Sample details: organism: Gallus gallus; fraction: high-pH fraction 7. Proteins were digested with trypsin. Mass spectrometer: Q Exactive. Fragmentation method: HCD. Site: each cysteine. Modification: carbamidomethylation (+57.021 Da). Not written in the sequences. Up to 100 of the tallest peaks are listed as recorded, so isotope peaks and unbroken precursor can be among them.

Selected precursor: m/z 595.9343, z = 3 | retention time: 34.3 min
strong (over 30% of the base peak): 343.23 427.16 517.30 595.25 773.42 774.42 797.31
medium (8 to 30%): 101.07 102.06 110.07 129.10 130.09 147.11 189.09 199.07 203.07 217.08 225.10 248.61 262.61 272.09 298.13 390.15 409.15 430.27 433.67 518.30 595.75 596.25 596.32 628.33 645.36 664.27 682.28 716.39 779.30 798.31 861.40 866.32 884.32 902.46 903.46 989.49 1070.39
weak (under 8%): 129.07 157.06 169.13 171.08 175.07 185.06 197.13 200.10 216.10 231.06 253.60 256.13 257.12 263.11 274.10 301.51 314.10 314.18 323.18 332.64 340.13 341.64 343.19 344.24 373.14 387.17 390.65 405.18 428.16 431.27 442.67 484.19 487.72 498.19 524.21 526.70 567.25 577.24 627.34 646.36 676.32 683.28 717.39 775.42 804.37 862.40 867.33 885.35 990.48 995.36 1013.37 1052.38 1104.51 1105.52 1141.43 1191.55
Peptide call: HSDSPASDSEGAQSSPVK [very high, 99%]
Chemical formula: C71H112N22O32 | Calculated mass: 1784.7813 Da | Intensity explained: 79% | Bonds covered: 15 of 17 | Source protein: Serine/threonine-protein phosphatase 4 regulatory subunit 2 (PPP4R2, Q5ZMU6) | Position in protein: 212-229 | Organism: Gallus gallus | Observed mass: 1784.781 Da | Stretches of unproven order: H1-S2, P16-V17
Ions assigned:
mz,ion
773.42,y8
427.16,b4
343.23,y3
797.31,b8
517.30,y5
774.42,y8+i
645.36,y6
902.46,y9
430.27,y4
716.39,y7
262.61,b5^2
866.32,b9-H2O
102.06,immonium E
147.11,y1
628.33,y6-NH3
298.13,b6^2
217.08,internal SE
101.07,immonium Q
199.07,internal SE-H2O
682.28,b7
664.27,b7-H2O
989.49,y10
203.07,internal SD
110.07,immonium H
798.31,b8+i
409.15,b4-H2O
390.15,b8-H2O^2
903.46,y9+i
1070.39,b11
225.10,b2
130.09,y1-NH3
779.30,b8-H2O
129.10,y1-H2O
518.30,y5+i
433.67,b9-H2O^2
189.09,internal SE-CO
867.33,b9-H2O+i
498.19,b10-H2O^2
1013.37,b10
442.67,b9^2
169.13,internal PV-CO
344.24,y3+i
185.06,internal SD-H2O
129.07,internal GA
577.24,b6-H2O
341.64,b7^2
428.16,b4+i
717.39,y7+i
340.13,b3
332.64,b7-H2O^2
646.36,y6+i
175.07,internal SS
257.12,internal GAQ
683.28,b7+i
314.18,y6-H2O^2
216.10,internal QS
197.13,internal PV
526.70,b11-H2O^2
1191.55,y12
431.27,y4+i
995.36,b10-H2O
524.21,b5
627.34,y6-H2O
775.42,y8+2i
256.13,internal SPA
253.60,b5-H2O^2
323.18,y6^2
200.10,internal AQ
157.06,internal SS-H2O
263.11,b5^2+i
1105.52,y11+i
1104.51,y11
390.65,b8-H2O^2+i
274.10,internal ASD